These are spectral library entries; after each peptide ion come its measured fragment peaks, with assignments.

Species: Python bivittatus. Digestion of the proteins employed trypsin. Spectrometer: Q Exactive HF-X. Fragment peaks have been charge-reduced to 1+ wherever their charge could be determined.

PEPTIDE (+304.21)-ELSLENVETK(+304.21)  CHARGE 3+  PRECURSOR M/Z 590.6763
110.0716 298
120.0810 99
136.0758 61
169.0972 62
175.1190 73
186.1237 171 int(NV-CO)
201.1233 83 int(LS)
213.0868 46
214.1186 71 int(NV)
226.0822 190 int(EN-H2O)
229.1183 57 int(VE)
230.1703 142
233.1803 73
243.1339 107 int(LE)
244.0927 115 int(EN)
280.1290 94
305.2143 208 tag ion
323.1980 48
323.2250 150
388.2889 120
434.2571 311 b_1
451.3200 724 y_1
547.3408 381 b_2
552.3679 866 y_2
616.3627 655 b_3-H2O
634.3731 999 b_3
645.3901 53
663.3995 275 y_3-H2O
681.4103 767 y_3
701.4515 60
719.4622 105 a_4
729.4464 274 b_4-H2O
747.4573 700 b_4
780.4781 83 y_4
848.5045 53 a_5
876.4999 704 b_5
894.5214 50 y_5
962.5480 64 a_6
990.5426 549 b_6
1089.6105 104 b_7
Confidence: very high, 99%

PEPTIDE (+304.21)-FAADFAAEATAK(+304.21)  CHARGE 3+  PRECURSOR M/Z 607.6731
110.0716 52
120.0810 731 F immonium
143.0815 26 int(AA)
145.0972 21 int(AT-CO)
155.0814 30 int(AT-H2O)
173.0922 54 int(AT)
175.1189 16
183.0764 24 int(AE-H2O)
187.0713 16 int(AD)
201.0870 104 int(AE)
230.1702 44
233.1803 23
235.1075 15
266.1139 15
272.1238 28 int(AAE)
284.1241 19
297.6818 23
305.2143 42 tag ion
309.1557 18
323.2247 25
388.2879 25
451.3198 358 y_1
452.2831 66 b_1
522.3572 220 y_2
523.3204 82 b_2
564.4044 16
594.3571 83 b_3
623.4045 207 y_3
676.4307 58 y_4-H2O
694.4420 96 y_4
708.3809 21
709.3839 999 b_4
805.4737 27 y_5-H2O
823.4841 31 y_5
828.4578 30 a_5
856.4523 492 b_5
927.4894 341 b_6
998.5265 111 b_7
1127.5695 16 b_8
2203.2246 21
Confidence: very high, 99%